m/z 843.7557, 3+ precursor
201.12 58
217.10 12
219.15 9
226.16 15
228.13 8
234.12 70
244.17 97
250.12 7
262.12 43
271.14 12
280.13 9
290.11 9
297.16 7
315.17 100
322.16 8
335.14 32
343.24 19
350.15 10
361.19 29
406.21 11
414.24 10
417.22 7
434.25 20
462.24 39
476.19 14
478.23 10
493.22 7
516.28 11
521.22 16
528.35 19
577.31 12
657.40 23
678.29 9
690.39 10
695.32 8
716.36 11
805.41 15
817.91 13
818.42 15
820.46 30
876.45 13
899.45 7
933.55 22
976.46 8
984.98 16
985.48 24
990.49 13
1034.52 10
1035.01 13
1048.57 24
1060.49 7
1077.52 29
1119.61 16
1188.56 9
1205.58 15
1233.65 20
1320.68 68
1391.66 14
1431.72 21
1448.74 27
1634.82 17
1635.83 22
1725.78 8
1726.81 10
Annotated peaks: b2 = 201.12, y2-H2O = 226.16, internal IN = 228.13, internal NF-CO = 234.12, y2 = 244.17, internal NF = 262.12, internal VGN = 271.14, b3-H2O = 297.16, b3 = 315.17, internal YW-CO = 322.16, internal GNY = 335.14, y3 = 343.24, internal YW = 350.15, internal NFV = 361.19, internal EK[+57.0215]V = 414.24, b4 = 462.24, internal GNYW = 521.22, y4 = 528.35, y5 = 657.40, y12-NH3 2+ = 716.36, y13 2+ = 817.91, y13 2+ M+1 = 818.42, y6 = 820.46, y14 2+ = 899.45, y7 = 933.55, y16-NH3 2+ = 976.46, y16 2+ = 984.98, y16 2+ M+1 = 985.48, y17 2+ = 1034.52, y8 = 1048.57, y9 = 1119.61, y10 = 1233.65, y11 = 1320.68, y12-NH3 = 1431.72, y12 = 1448.74, y13 = 1634.82, y13 M+1 = 1635.83
Possible peptides:
- SINFVGNYWQSNADLYEK[+57.0215]VPK (confidence 0.90)
Modifications: carbamidomethylation on K18; Elemental formula: C116H169N29O35; Mass error: +4.6 ppm; Backbone bonds with an ion: 17 of 20; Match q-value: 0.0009; Species: Galleria mellonella; Order taken from the database: S1-I2, G6-N7, P20-K21

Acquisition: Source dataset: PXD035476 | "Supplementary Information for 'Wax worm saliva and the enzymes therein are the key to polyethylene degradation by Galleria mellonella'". Species: Galleria mellonella. The study asks whether wax worm (Galleria mellonella larva) saliva and its enzymes oxidize and depolymerize polyethylene. Saliva proteins were profiled by shotgun proteomics, and fractions from size exclusion and ion exchange chromatography were analysed to narrow down candidate oxidases. The sample: material: saliva; time: larva; medium: beeswax. Proteolysis was carried out with trypsin. Data acquired on Q Exactive HF.